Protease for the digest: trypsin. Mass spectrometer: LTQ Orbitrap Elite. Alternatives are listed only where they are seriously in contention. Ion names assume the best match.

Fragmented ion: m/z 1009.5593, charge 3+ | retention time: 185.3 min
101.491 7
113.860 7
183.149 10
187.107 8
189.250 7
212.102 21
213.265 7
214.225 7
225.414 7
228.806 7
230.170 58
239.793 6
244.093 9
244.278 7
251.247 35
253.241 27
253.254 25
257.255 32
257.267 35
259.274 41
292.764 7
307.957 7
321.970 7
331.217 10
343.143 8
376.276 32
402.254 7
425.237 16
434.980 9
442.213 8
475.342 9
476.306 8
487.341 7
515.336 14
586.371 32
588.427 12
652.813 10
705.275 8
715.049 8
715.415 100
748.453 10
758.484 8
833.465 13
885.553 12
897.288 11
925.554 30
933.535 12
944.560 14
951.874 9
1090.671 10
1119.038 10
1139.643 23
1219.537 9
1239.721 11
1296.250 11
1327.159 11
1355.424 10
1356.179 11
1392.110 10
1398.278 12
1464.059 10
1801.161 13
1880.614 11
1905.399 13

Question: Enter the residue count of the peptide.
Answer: Residues: 24.

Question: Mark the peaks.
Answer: 376.276 y(1), 475.342 y(2), 588.427 y(3), 748.453 y(4), 933.535 y(6), 331.217 b(1), 402.254 b(2), 515.336 b(3), 586.371 b(4), 715.415 b(5), 925.554 b(7), 1139.643 b(9), 487.341 a(3), 343.143 internal-PNM, 425.237 internal-PLVD, 442.213 internal-PNMV, 230.170 whole tag

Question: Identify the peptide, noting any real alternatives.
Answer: [TMT6plex]-TAIAEPLVDVVDPNMVVTNAC[Carbamidomethyl]LVK[TMT6plex]
Match probability: 0.99
Other possibilities: nothing close

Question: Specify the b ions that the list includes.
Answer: b1, b2, b3, b4, b5, b7 and b9.

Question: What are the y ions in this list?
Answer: y1, y2, y3, y4 and y6.

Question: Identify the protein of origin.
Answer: type I protein arginine methyltransferase (MGAL_10B094014, A0A8B6E7Z6), residues 215 to 238.